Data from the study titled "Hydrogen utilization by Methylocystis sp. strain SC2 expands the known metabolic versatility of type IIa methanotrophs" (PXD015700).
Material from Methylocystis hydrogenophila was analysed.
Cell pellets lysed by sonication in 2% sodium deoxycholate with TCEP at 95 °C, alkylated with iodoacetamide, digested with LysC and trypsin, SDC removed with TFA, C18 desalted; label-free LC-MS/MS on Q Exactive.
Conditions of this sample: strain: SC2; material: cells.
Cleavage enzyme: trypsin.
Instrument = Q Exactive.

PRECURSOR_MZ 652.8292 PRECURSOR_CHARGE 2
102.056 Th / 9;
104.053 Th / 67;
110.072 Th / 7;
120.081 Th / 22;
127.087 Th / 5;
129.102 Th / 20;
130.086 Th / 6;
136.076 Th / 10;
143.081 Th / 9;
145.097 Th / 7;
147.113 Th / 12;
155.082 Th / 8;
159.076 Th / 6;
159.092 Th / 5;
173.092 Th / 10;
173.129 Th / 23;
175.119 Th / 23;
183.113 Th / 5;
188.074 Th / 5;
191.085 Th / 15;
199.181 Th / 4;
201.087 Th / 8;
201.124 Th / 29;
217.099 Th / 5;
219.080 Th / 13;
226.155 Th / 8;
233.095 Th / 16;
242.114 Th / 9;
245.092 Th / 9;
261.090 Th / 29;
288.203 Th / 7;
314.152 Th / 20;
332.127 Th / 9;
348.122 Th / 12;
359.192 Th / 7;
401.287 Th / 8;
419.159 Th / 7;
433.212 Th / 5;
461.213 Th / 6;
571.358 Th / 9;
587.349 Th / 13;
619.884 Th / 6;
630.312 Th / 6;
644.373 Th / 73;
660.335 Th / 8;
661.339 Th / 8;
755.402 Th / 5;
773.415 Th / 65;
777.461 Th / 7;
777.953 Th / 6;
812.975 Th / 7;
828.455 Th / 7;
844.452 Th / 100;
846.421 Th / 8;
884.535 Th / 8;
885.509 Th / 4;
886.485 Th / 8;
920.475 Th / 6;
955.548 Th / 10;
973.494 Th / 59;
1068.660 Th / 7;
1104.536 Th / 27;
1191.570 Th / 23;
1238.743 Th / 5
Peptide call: LSMEAEGGELLR
How sure: firm, 99%
Not ruled out: none close
Chemical formula: C54H93N15O20S | Cleavages seen: 10 of 11 | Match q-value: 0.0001 | Residues whose order the peaks leave open: G8-E9
Explained peaks: 175.119 y1, 288.203 y2, 401.287 y3, 587.349 y5, 644.373 y6, 773.415 y7, 844.452 y8, 973.494 y9, 1104.536 y10, 1191.570 y11, 201.124 b2, 755.402 y7-H2O, 183.113 b2-H2O, 314.152 b3-H2O, 173.129 a2, 173.092 EA-CO internal, 191.085 SM-CO internal, 201.087 EA internal, 219.080 SM internal, 233.095 ME-CO internal, 261.090 ME internal, 332.127 MEA internal, 348.122 SME internal, 419.159 SMEA internal, 102.056 immonium E, 104.053 immonium M